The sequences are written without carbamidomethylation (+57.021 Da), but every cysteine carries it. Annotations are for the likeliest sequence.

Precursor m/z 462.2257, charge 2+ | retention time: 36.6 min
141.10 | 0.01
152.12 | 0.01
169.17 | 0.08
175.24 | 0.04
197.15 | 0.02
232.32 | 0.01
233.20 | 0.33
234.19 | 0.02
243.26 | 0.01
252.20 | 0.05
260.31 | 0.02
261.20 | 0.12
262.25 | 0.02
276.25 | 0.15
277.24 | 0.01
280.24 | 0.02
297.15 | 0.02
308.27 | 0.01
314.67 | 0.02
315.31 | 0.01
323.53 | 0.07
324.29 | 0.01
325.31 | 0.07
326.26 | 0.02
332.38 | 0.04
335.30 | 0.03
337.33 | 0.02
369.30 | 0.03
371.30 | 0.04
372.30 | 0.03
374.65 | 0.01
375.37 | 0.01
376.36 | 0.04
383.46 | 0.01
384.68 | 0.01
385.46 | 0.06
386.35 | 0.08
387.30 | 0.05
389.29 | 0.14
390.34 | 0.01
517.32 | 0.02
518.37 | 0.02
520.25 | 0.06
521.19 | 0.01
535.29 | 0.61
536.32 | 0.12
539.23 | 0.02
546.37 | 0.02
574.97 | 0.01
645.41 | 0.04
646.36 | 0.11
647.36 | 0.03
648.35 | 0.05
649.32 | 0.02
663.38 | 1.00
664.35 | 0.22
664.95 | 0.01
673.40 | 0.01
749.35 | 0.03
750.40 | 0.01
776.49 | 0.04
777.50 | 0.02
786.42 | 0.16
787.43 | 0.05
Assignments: 175.24 is y(1) | 276.25 is y(2) | 535.29 is y(4) | 663.38 is y(5) | 332.38 is y(5)(2+) | 776.49 is y(6) | 261.20 is b(2) | 389.29 is b(3) | 520.25 is b(4) | 648.35 is b(5) | 749.35 is b(6) | 386.35 is y(3)-H2O | 517.32 is y(4)-H2O | 645.41 is y(5)-H2O | 646.36 is y(5)-NH3 | 371.30 is b(3)-H2O | 233.20 is a(2) | 390.34 is b(3)+i | 521.19 is b(4)+i | 536.32 is y(4)+i | 647.36 is y(5)-NH3+i | 649.32 is b(5)+i | 664.35 is y(5)+i | 750.40 is b(6)+i | 777.50 is y(6)+i
Sequence: M[Oxidation]IQMQTR (firm)
Chemical formula: C36H66N12O12S2 | Calculated monoisotopic mass: 922.4365 Da | Backbone bonds with an ion: 6 of 6 | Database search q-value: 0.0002 | Source protein: Large ribosomal subunit protein uL14 (rplN, Q6MJ24) | Species: Bdellovibrio bacteriovorus | Observed mass: 922.437 Da | Order taken from the database: none

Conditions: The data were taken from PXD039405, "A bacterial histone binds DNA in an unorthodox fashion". The sample: organism: Bdellovibrio bacteriovorus; material: cells; extract: sucrose gradient top fraction (soluble cytosolic proteins); method: LTQ Orbitrap Velos, CID, 120 min stepped gradient. Cleaved with trypsin. Method used for fragmentation: CID. MS2 resolution: low (0.5 m/z tolerance).